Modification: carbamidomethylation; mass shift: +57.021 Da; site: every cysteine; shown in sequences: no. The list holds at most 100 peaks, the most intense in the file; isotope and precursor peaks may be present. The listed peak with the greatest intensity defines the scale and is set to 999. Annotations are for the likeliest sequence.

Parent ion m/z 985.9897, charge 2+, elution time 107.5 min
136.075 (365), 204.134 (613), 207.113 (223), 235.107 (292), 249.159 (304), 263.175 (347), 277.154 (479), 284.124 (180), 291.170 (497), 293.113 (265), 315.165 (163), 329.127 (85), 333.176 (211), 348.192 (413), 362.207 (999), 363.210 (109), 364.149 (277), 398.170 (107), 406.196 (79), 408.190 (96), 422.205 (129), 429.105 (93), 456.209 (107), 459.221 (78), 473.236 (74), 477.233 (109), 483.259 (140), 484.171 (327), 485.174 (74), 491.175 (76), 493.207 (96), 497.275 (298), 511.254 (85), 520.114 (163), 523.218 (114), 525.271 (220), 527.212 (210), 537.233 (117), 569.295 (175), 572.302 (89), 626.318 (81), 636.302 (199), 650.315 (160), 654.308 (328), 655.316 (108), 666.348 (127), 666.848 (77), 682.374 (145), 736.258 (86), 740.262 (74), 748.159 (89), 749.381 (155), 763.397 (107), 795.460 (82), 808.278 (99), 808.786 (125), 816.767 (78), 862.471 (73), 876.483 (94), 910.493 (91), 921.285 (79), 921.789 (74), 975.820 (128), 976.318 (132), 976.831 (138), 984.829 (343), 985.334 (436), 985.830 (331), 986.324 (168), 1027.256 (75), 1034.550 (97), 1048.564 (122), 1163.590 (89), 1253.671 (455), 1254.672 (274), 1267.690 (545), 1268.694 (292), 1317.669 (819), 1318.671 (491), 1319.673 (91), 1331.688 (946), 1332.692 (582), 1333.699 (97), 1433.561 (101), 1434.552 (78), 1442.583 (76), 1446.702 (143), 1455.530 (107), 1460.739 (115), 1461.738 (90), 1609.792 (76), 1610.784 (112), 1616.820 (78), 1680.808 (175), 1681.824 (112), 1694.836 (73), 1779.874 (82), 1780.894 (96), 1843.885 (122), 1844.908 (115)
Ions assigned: none
Sequences that fit: no peptide assigned
Precursor neutral mass: 1969.965 Da

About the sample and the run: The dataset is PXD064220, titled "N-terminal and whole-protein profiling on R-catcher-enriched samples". The sample was taken from Homo sapiens. Sample conditions: material: cell line lysate, R-catcher-enriched proteins; treatment: R-catcher pull-down (N-terminal arginylation binder); extract: whole-protein tryptic digest, high-pH RPLC fractionated; fraction: high-pH fraction 08. Digested with trypsin. The peptide ions were fragmented by HCD; the mass spectrometer was Q Exactive.